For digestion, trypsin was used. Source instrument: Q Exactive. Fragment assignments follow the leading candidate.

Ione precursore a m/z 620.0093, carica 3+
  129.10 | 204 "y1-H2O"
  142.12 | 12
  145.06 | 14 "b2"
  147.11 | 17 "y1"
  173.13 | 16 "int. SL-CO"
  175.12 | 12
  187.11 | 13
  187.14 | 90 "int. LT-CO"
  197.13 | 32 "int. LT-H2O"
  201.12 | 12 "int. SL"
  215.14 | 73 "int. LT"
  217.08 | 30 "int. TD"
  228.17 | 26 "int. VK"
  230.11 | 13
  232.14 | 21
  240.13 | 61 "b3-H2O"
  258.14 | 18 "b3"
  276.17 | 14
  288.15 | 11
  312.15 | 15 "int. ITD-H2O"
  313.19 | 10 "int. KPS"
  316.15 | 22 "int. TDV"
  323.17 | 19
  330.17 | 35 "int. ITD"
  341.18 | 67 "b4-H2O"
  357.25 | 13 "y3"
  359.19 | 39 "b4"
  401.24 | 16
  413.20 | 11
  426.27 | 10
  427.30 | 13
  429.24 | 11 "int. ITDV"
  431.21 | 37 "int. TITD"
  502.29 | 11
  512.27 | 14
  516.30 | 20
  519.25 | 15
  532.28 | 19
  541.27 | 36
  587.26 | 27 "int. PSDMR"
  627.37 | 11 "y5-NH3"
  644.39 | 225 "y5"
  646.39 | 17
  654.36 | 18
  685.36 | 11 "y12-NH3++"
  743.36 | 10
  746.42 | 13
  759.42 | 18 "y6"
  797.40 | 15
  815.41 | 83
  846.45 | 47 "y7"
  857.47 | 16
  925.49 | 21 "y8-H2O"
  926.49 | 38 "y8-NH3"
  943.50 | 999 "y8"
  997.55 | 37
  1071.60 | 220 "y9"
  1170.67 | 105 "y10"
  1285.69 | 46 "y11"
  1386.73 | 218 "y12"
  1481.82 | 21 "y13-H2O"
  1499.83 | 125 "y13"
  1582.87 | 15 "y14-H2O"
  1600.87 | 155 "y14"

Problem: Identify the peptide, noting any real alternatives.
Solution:
* GSLTITDVKPSDMRPIK, probability 0.99

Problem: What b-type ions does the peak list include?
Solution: b2, b3 and b4.

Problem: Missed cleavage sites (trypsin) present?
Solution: No missed cleavages.